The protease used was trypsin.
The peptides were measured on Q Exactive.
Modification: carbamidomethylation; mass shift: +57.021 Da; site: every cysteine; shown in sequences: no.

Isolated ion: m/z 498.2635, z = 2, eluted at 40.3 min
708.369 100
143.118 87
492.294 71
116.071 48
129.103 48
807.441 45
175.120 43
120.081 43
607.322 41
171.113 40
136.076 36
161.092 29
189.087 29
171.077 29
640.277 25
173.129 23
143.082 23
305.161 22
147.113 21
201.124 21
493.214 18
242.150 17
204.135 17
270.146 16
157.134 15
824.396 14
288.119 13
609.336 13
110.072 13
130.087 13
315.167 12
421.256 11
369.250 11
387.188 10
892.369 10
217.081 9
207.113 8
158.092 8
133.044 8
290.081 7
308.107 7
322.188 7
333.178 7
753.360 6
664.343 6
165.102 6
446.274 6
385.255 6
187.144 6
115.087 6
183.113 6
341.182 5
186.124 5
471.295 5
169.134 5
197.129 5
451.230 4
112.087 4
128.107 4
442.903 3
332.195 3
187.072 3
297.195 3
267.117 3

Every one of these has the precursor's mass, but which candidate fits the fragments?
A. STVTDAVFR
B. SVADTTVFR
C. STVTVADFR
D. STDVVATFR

Candidate A: STVTDAVFR. In terms of matched b and y ions, the counts are 8 for A, 3 for B, 6 for C and 4 for D.

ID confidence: 99%
Peaks accounted for: 175.120 [y1 +R]; 322.188 [y2 +F]; 421.256 [y3 +V]; 492.294 [y4 +A]; 607.322 [y5 +D]; 708.369 [y6 +T]; 807.441 [y7 +V]; 189.087 [b2 +ST]; 158.092 [y1-17]; 305.161 [y2-17]; 171.077 [b2-18]; 270.146 [b3-18]; 161.092 [a2]; 143.118 [int. AV-28]; 171.113 [int. AV]; 173.129 [int. TV-28]; 183.113 [int. TV-18]; 187.072 [int. DA]; 201.124 [int. TV]; 217.081 [int. TD]; 288.119 [int. TDA]; 387.188 [int. VTDA]; 112.087 [immonium R-17]; 120.081 [immonium F]